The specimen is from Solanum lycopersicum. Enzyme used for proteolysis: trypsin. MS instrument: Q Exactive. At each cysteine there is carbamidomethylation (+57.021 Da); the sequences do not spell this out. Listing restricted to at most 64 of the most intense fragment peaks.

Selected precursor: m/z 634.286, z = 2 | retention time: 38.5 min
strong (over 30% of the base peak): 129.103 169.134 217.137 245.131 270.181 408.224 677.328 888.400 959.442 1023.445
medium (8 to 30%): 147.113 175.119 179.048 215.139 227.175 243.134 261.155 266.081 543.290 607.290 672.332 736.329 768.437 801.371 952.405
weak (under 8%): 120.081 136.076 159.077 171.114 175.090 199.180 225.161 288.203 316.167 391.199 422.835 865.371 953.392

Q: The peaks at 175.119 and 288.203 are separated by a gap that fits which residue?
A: The residue mass of leucine or isoleucine (L/I) is 113.084, which matches the gap of 113.084.

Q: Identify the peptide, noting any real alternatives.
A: LMASEEGDM(ox)IR
Chance of being right: 99%
Also possible: none close

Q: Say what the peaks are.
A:
y1: 175.12
a2: 217.14
b2: 245.13
y2: 288.20
b3: 316.17
y5-CH4SO: 543.29
y5: 607.29
y6-CH4SO: 672.33
y6: 736.33
y7-CH4SO: 801.37
y7: 865.37
y8-CH4SO: 888.40
y8: 952.41
y9-CH4SO: 959.44
y9: 1023.45

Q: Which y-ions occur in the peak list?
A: y1, y2, y5, y6, y7, y8 and y9.